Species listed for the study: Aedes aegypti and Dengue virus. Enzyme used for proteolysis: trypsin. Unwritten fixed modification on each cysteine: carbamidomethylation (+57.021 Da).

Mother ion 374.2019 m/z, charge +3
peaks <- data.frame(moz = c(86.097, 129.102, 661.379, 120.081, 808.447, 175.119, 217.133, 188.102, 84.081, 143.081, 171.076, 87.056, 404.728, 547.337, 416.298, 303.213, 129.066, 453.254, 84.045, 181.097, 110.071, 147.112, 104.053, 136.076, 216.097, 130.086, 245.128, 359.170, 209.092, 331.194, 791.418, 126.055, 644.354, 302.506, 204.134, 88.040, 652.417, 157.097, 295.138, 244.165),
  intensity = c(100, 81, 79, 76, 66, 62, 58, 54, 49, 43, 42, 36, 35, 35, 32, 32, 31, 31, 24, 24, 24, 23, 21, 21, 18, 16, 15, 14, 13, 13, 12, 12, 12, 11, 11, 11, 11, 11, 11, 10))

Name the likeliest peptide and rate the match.
NTPFNMLKR
Probability: 99%

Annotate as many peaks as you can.
175.12 (y_1), 303.21 (y_2), 416.30 (y_3), 547.34 (y_4), 661.38 (y_5), 331.19 (y_5(2+)), 808.45 (y_6), 404.73 (y_6(2+)), 453.25 (y_7(2+)), 302.51 (y_7(3+)), 216.10 (b_2), 644.35 (y_5-NH3), 791.42 (y_6-NH3), 295.14 (b_3-H2O), 87.06 (a_1), 188.10 (a_2), 217.13 (int. PF-CO), 245.13 (int. PF), 359.17 (int. PFN), 84.08 (imm(K-NH3)), 86.10 (imm(L/I)), 104.05 (imm(M)), 120.08 (imm(F))